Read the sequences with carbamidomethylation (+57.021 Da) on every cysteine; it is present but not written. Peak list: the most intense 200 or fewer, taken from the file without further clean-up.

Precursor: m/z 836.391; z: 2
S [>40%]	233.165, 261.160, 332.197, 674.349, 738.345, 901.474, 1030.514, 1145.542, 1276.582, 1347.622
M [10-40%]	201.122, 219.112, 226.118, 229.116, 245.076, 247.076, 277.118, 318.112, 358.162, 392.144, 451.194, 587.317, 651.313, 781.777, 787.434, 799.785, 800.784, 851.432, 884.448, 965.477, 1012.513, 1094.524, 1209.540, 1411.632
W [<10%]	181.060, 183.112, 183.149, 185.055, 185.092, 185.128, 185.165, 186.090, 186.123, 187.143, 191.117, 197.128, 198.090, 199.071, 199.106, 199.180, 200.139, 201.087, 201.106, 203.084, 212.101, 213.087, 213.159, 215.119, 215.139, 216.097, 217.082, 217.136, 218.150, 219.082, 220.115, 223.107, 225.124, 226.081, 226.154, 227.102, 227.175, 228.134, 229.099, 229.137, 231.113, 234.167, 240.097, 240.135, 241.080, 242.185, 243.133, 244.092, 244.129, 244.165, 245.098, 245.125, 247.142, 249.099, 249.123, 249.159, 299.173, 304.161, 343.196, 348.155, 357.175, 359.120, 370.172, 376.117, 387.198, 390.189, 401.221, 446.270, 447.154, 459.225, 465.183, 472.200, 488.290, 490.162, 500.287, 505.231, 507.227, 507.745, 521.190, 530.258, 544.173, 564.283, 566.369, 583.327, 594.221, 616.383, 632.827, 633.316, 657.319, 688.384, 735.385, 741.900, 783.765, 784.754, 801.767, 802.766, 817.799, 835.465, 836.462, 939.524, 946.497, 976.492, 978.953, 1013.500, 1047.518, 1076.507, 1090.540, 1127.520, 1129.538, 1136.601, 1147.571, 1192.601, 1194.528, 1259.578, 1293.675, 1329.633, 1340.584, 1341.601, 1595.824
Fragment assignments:
304.161 y2 +ER
451.194 y3 +M(ox)
564.283 y4 +I
651.313 y5 +S
738.345 y6 +S
851.432 y7 +L
965.477 y8 +N
1094.524 y9 +E
1209.540 y10 +D
1340.584 y11 +M
1411.632 y12 +A
261.160 b2 +IF
332.197 b3 +A
387.198 y3-CH4SO
500.287 y4-CH4SO
587.317 y5-CH4SO
674.349 y6-CH4SO
787.434 y7-CH4SO
901.474 y8-CH4SO
1030.514 y9-CH4SO
1076.507 y9-H2O
1145.542 y10-CH4SO
1276.582 y11-CH4SO
1347.622 y12-CH4SO
233.165 a2
318.112 int(AMD)
357.175 int(ENL)
359.120 int(DEN)
376.117 int(MDE)
447.154 int(AMDE)
465.183 int(FAMD)
490.162 int(MDEN)
234.167 a2 13C
Likeliest peptide: IFAMDENLSSIM(ox)ER
Certainty: 99%
Close rivals: none close
Chemical formula: C70H114N18O25S2
Intensity explained: 63%
From protein: Ubiquitin carboxyl-terminal hydrolase 15 (USP15, Q9Y4E8)
Protein's organism: Homo sapiens
Stretches of unproven order: I1-F2, E13-R14

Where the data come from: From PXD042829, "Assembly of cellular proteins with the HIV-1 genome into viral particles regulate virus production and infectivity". Sample species: Homo sapiens. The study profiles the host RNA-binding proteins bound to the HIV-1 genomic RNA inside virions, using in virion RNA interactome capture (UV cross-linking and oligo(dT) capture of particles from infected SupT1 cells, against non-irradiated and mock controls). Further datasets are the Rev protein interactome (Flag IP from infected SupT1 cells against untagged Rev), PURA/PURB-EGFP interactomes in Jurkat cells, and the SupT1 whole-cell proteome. Conditions of this sample: strain: SupT1; material: Flag immunoprecipitate from cell lysate. Protein cleavage by trypsin. Source instrument: Q Exactive. Fragment peaks have been charge-reduced to 1+ wherever their charge could be determined.